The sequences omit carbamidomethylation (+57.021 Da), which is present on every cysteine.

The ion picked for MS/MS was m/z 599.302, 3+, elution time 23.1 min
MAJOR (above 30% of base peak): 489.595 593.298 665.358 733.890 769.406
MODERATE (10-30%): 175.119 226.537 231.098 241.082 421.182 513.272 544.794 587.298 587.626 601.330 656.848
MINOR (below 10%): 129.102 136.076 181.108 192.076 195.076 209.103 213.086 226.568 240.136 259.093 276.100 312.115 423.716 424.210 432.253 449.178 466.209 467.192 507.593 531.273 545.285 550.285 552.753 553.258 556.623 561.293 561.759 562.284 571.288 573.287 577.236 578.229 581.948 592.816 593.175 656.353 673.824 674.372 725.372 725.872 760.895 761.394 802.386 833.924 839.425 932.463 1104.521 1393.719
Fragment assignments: 175.119: y1 +R, 432.253: y3 +KE, 561.293: y4 +E, 674.372: y5 +I, 932.463: y7 +EE, 544.794: y8++ +R, 601.330: y9++ +I, 665.358: y10++ +Q, 733.890: y11++ +H, 489.595: y11+++, 769.406: y12++ +A, 513.272: y12+++, 833.924: y13++ +E, 259.093: b2 +EE, 467.192: b4 +AH, 561.759: b9++, 592.816: y9-NH3++, 656.353: y10-H2O++, 656.848: y10-NH3++, 725.372: y11-NH3++, 760.895: y12-NH3++, 241.082: b2-H2O, 312.115: b3-H2O, 449.178: b4-H2O, 577.236: b5-H2O, 578.229: b5-NH3, 423.716: b7-H2O++, 424.210: b7-NH3++, 1104.521: b9-H2O, 552.753: b9-H2O++, 553.258: b9-NH3++, 673.824: b11-H2O++, 802.386: b13-H2O++, 231.098: a2, 593.298: prec-H2O+++, 181.108: internal AH-CO, 209.103: internal AH, 725.872: y11-NH3++ M+1, 761.394: y12-NH3++ M+1
Best match: EEAHQIREEIEKER
Confidence in the match: 99%
Formula: C74H122N24O28; Theoretical neutral mass: 1794.8860 Da; Backbone bonds with an ion: 11 of 13; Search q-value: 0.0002; Measured neutral mass: 1794.884 Da; Order taken from the database: K12-E13

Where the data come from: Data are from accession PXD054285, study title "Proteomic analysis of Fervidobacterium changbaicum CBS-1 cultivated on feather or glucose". Taxon: Fervidobacterium changbaicum. Sample details: strain: CBS-1; genome: CP026721. Proteolysis was carried out with trypsin. For these measurements the instrument was Orbitrap Exploris 480.